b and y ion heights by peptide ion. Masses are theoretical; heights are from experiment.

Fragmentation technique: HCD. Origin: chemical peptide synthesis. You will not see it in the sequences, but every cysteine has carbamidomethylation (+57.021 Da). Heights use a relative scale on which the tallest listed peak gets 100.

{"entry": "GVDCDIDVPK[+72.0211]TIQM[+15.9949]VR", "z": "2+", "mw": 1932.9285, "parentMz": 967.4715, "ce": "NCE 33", "mzs": [157.097, 175.119, 272.124, 530.795, 547.182, 549.281, 662.365, 763.413, 1060.582, 1159.650, 1274.677, 1387.761], "intensities": [5, 57, 14, 6, 5, 7, 5, 11, 100, 12, 22, 5], "ann": ["b_2+", "y_1+", "b_3+", "y_8++", "b_5+", "y_4+", "y_5+", "y_6+", "y_8+", "y_9+", "y_10+", "y_11+"]}

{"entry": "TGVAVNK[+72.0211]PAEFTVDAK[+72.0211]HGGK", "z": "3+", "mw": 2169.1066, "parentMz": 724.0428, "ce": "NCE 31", "mzs": [131.081, 147.113, 159.076, 204.134, 258.145, 261.156, 329.182, 335.188, 371.708, 392.701, 398.215, 420.235, 428.250, 442.235, 492.759, 520.275, 542.293, 566.293, 598.331, 630.815, 666.333, 669.368, 714.859, 742.409, 784.395, 786.899, 814.918, 871.939, 883.463, 910.499, 921.473, 955.486, 956.992, 984.511, 1006.526, 1039.542, 1131.579, 1260.622, 1331.659, 1428.712, 1501.753], "intensities": [8, 26, 60, 5, 75, 23, 59, 2, 10, 9, 61, 2, 17, 12, 3, 2, 6, 3, 4, 8, 4, 24, 96, 15, 27, 2, 39, 12, 19, 7, 5, 1, 7, 31, 3, 6, 26, 10, 6, 100, 2], "ann": ["y_3++", "y_1+", "b_2+", "y_2+", "b_3+", "y_3+", "b_4+", "y_6++", "b_7++", "y_7++", "y_4+", "b_8++", "b_5+", "y_8++", "y_9++", "b_10++", "b_6+", "y_10++", "y_5+", "y_11++", "y_12++", "y_6+", "y_13++", "b_7+", "y_7+", "b_15++", "y_14++", "y_15++", "y_8+", "b_9+", "y_16++", "b_17++", "y_17++", "y_9+", "y_18++", "b_10+", "y_10+", "y_11+", "y_12+", "y_13+", "b_14+"]}

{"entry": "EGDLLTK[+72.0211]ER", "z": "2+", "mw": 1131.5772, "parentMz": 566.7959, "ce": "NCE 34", "mzs": [175.119, 187.071, 302.098, 304.162, 359.708, 415.182, 415.219, 502.275, 504.278, 528.266, 605.325, 718.409, 831.493, 946.520, 1003.542], "intensities": [18, 2, 18, 9, 1, 4, 1, 1, 18, 1, 100, 59, 13, 8, 4], "ann": ["y_1+", "b_2+", "b_3+", "y_2+", "y_5++", "b_4+", "b_7++", "y_8++", "y_3+", "b_5+", "y_4+", "y_5+", "y_6+", "y_7+", "y_8+"]}

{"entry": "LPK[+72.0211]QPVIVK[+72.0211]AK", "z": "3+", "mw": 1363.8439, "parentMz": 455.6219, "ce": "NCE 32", "mzs": [147.113, 211.144, 218.150, 259.171, 270.163, 318.689, 365.247, 368.224, 411.260, 413.773, 418.266, 474.300, 517.334, 539.319, 626.387, 630.419, 636.372, 729.487, 735.440, 826.540, 848.524, 947.592], "intensities": [23, 4, 19, 3, 18, 2, 1, 5, 14, 3, 54, 1, 33, 98, 1, 100, 9, 4, 18, 2, 2, 1], "ann": ["y_1+", "b_2+", "y_2+", "y_4++", "b_4++", "b_5++", "y_6++", "b_6++", "b_3+", "y_7++", "y_3+", "b_8++", "y_4+", "b_4+", "y_10++", "y_5+", "b_5+", "y_6+", "b_6+", "y_7+", "b_7+", "b_8+"]}

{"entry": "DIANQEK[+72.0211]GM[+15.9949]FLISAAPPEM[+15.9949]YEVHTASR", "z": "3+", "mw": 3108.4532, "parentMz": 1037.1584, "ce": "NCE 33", "mzs": [175.119, 229.118, 300.155, 414.198, 434.236, 542.257, 571.295, 668.304, 668.316, 670.363, 716.830, 752.348, 799.406, 839.411, 871.416, 962.469, 1075.472, 1222.541, 1335.600, 1335.625, 1432.653, 1503.690], "intensities": [12, 17, 6, 3, 5, 3, 7, 10, 10, 3, 100, 4, 4, 3, 3, 7, 5, 5, 14, 14, 35, 5], "ann": ["y_1+", "b_2+", "b_3+", "b_4+", "y_4+", "b_5+", "y_5+", "y_11++", "b_11++", "y_6+", "y_12++", "y_13++", "y_7+", "b_15++", "b_7+", "y_8+", "b_9+", "b_10+", "y_11+", "b_11+", "y_12+", "y_13+"]}

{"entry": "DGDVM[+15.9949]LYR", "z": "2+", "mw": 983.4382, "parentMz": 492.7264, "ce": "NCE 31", "mzs": [173.056, 175.119, 288.083, 299.655, 338.182, 349.189, 387.151, 435.213, 451.266, 534.186, 598.302, 647.271, 697.370, 812.397, 869.419], "intensities": [31, 100, 81, 2, 45, 22, 14, 15, 64, 7, 83, 4, 34, 9, 5], "ann": ["b_2+", "y_1+", "b_3+", "y_4++", "y_2+", "y_5++", "b_4+", "y_7++", "y_3+", "b_5+", "y_4+", "b_6+", "y_5+", "y_6+", "y_7+"]}

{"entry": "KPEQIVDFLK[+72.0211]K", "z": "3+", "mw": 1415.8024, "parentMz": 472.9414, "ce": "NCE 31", "mzs": [147.113, 226.155, 347.229, 405.721, 411.242, 460.313, 483.256, 596.335, 596.340, 607.381, 695.409, 722.408, 810.436, 1070.588], "intensities": [61, 24, 25, 2, 23, 8, 38, 100, 100, 38, 9, 57, 7, 2], "ann": ["y_1+", "b_2+", "y_2+", "b_7++", "y_6++", "y_3+", "b_4+", "y_9++", "b_5+", "y_4+", "b_6+", "y_5+", "b_7+", "b_9+"]}

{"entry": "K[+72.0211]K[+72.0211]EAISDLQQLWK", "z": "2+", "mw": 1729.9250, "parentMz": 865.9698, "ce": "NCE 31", "mzs": [147.113, 333.192, 401.239, 446.276, 509.272, 530.282, 574.335, 601.319, 702.393, 714.403, 765.912, 801.435, 815.477, 916.462, 930.504, 1017.536, 1029.546, 1130.620, 1157.605, 1201.658, 1330.700, 1530.816], "intensities": [71, 28, 100, 8, 13, 86, 26, 23, 2, 48, 6, 3, 6, 7, 3, 52, 15, 23, 5, 34, 52, 11], "ann": ["y_1+", "y_2+", "b_2+", "y_3+", "y_8++", "b_3+", "y_4+", "b_4+", "y_5+", "b_5+", "y_12++", "b_6+", "y_6+", "b_7+", "y_7+", "y_8+", "b_8+", "y_9+", "b_9+", "y_10+", "y_11+", "y_12+"]}

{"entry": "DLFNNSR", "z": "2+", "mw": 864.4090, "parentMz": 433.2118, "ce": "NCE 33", "mzs": [175.119, 229.118, 262.151, 319.156, 376.187, 376.194, 490.230, 490.237, 637.305], "intensities": [14, 14, 33, 1, 12, 12, 51, 51, 100], "ann": ["y_1+", "b_2+", "y_2+", "y_5++", "b_3+", "y_3+", "b_4+", "y_4+", "y_5+"]}

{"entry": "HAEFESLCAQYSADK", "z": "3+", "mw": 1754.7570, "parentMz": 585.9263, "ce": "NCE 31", "mzs": [147.113, 209.103, 243.111, 262.140, 307.632, 333.177, 338.146, 351.148, 407.690, 420.209, 471.703, 485.214, 487.705, 523.224, 528.245, 583.272, 614.257, 668.785, 701.289, 711.331, 782.368, 814.373, 942.399, 974.404, 1045.441, 1055.483, 1142.515, 1173.499], "intensities": [32, 45, 4, 49, 7, 38, 26, 6, 2, 58, 22, 41, 1, 2, 14, 74, 64, 2, 100, 31, 82, 48, 98, 9, 5, 7, 2, 2], "ann": ["y_1+", "b_2+", "b_4++", "y_2+", "b_5++", "y_3+", "b_3+", "b_6++", "b_7++", "y_4+", "y_8++", "b_4+", "b_8++", "b_9++", "y_9++", "y_5+", "b_5+", "b_11++", "b_6+", "y_6+", "y_7+", "b_7+", "y_8+", "b_8+", "b_9+", "y_9+", "y_10+", "b_10+"]}

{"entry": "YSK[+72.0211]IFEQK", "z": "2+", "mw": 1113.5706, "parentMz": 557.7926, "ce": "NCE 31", "mzs": [147.113, 251.103, 275.171, 356.189, 404.214, 420.711, 432.745, 451.219, 476.261, 551.282, 564.303, 664.366, 711.371, 840.414, 864.483, 951.515, 968.472], "intensities": [58, 37, 56, 1, 27, 4, 18, 41, 14, 100, 8, 98, 5, 2, 61, 78, 5], "ann": ["y_1+", "b_2+", "y_2+", "b_5++", "y_3+", "b_6++", "y_6++", "b_3+", "y_7++", "y_4+", "b_4+", "y_5+", "b_5+", "b_6+", "y_6+", "y_7+", "b_7+"]}

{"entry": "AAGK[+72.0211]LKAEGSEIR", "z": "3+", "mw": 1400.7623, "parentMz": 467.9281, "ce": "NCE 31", "mzs": [143.081, 175.119, 200.103, 252.642, 281.153, 288.203, 321.203, 345.674, 381.193, 417.246, 421.243, 445.241, 449.753, 493.269, 501.783, 504.278, 561.299, 601.841, 630.351, 665.870, 690.342, 712.435, 761.379, 889.474, 1002.558], "intensities": [37, 23, 3, 1, 1, 23, 2, 1, 4, 5, 3, 16, 5, 4, 13, 3, 21, 7, 100, 23, 20, 1, 29, 15, 9], "ann": ["b_2+", "y_1+", "b_3+", "y_4++", "y_5++", "y_2+", "b_6++", "y_6++", "y_7++", "y_3+", "b_8++", "y_8++", "b_9++", "b_10++", "y_9++", "y_4+", "y_5+", "y_10++", "y_11++", "y_12++", "y_6+", "b_7+", "y_7+", "y_8+", "y_9+"]}

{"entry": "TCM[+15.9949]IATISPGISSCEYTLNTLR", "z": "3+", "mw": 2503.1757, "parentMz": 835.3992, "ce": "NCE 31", "mzs": [175.119, 262.086, 288.203, 359.216, 389.251, 503.294, 616.378, 628.801, 717.425, 728.859, 805.896, 880.489, 991.459, 1009.531, 1161.564, 1256.594, 1335.628], "intensities": [100, 2, 19, 5, 7, 41, 25, 14, 25, 5, 11, 68, 3, 15, 6, 4, 3], "ann": ["y_1+", "b_2+", "y_2+", "y_6++", "y_3+", "y_4+", "y_5+", "y_10++", "y_6+", "y_12++", "y_14++", "y_7+", "b_9+", "y_8+", "b_11+", "y_10+", "b_13+"]}